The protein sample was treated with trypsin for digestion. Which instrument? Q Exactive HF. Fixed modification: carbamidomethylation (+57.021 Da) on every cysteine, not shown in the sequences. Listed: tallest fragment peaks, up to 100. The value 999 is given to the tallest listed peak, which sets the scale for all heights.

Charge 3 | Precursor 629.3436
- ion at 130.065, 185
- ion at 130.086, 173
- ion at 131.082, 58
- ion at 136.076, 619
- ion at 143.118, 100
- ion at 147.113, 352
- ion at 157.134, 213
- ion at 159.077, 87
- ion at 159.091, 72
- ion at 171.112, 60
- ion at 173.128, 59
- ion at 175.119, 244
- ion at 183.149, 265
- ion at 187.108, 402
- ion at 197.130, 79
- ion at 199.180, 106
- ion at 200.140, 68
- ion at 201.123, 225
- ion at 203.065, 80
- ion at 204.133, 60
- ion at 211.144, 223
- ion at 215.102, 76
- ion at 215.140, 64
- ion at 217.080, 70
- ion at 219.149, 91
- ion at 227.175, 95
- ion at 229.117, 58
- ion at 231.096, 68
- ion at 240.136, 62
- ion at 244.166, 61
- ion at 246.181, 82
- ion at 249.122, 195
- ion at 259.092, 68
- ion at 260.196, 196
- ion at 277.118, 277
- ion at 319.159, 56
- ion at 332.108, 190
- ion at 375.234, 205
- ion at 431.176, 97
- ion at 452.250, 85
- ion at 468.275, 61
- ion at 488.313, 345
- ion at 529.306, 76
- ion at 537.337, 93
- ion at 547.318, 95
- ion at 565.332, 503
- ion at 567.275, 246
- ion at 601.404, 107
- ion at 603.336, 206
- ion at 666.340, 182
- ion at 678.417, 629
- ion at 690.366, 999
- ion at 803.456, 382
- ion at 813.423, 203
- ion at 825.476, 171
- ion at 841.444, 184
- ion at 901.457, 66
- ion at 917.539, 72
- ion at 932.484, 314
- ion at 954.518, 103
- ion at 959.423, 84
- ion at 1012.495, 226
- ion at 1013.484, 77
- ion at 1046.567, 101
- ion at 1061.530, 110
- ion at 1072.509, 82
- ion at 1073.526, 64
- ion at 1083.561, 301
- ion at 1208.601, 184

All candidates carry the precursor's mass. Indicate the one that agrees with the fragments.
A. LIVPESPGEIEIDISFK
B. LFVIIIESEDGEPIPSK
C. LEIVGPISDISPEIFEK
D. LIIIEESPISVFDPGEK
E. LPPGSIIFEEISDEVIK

The answer is LPPGSIIFEEISDEVIK, option E. Matches (b and y ions) = 2 for A, 2 for B, 1 for C, 2 for D and 16 for E.

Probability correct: 99%
Peaks accounted for:
m/z 690.366: y6
m/z 678.417: b7
m/z 565.332: b6
m/z 803.456: y7
m/z 147.113: y1
m/z 488.313: y4
m/z 932.484: y8
m/z 1083.561: b10
m/z 277.118: int(FE)
m/z 183.149: a2
m/z 201.123: int(SI)
m/z 211.144: b2
m/z 603.336: y5
m/z 260.196: y2
m/z 249.122: int(FE-CO)
m/z 332.108: int(SDE)
m/z 1208.601: y10
m/z 130.086: y1-NH3
m/z 825.476: b8
m/z 1061.530: y9
m/z 199.180: int(II-CO)
m/z 954.518: b9
m/z 431.176: int(SDEV)
m/z 227.175: int(II)
m/z 547.318: b6-H2O
m/z 537.337: a6
m/z 452.250: b5
m/z 203.065: int(SD)
m/z 259.092: int(EE)
m/z 231.096: int(EE-CO)
m/z 173.128: int(SI-CO)
m/z 229.117: int(EV)